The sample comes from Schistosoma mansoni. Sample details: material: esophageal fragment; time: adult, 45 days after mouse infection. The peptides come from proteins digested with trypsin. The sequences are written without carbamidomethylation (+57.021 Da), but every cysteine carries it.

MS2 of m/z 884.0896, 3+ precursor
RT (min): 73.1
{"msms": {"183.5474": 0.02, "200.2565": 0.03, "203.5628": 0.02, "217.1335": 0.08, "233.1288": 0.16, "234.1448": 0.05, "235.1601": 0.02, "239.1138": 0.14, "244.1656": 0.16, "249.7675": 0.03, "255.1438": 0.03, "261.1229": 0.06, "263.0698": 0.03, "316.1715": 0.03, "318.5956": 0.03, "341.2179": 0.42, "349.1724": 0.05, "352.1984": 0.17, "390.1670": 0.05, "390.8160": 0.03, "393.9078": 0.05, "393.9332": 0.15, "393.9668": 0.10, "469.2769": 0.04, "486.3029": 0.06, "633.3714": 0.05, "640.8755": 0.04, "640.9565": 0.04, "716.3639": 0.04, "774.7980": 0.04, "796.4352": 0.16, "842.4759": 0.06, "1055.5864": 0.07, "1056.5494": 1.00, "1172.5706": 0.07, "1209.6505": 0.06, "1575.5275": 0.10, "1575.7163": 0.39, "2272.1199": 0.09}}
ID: FPYELTYAHDELDPYYFPTLR
Certainty: uncertain, 60%
Could also be: something unlisted, uncertain, 40%
Measured neutral mass: 2649.247 Da
What each peak is: 486.3029 -> y4, 633.3714 -> y5, 796.4352 -> y6, 1056.5494 -> y8, 469.2769 -> y4-NH3, 217.1335 -> a2, 390.1670 -> internal-PYE